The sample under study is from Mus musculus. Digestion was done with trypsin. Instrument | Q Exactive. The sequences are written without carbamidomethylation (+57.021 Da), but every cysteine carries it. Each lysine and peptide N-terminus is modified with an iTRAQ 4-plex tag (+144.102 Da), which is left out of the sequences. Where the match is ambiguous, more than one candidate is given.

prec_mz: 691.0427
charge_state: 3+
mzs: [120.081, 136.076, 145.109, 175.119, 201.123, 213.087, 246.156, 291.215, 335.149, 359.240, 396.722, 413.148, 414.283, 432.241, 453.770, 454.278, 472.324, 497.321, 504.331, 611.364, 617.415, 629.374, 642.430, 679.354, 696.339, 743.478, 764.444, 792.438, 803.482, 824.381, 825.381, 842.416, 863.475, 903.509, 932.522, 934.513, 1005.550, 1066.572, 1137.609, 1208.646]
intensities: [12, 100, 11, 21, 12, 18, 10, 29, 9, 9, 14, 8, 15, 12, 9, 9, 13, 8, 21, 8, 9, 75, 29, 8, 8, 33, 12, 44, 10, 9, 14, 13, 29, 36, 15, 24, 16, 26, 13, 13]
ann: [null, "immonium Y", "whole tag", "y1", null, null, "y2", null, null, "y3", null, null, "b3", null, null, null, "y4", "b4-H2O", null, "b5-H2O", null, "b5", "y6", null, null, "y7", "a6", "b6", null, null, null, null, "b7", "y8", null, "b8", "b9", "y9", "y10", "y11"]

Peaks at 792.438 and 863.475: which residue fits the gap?
Observed difference: 71.037. Matching residue: alanine (A). Residue mass: 71.037.

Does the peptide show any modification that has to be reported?
No, nothing to report.

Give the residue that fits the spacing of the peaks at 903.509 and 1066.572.
Here the gap is 163.063, a match for tyrosine (Y) with its residue mass of 163.063.

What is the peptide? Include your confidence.
VGLTNYAAAYCTGLLLAR (very high, 99%)

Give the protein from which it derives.
Large ribosomal subunit protein uL18 (Rpl5, P47962), residues 90 to 107.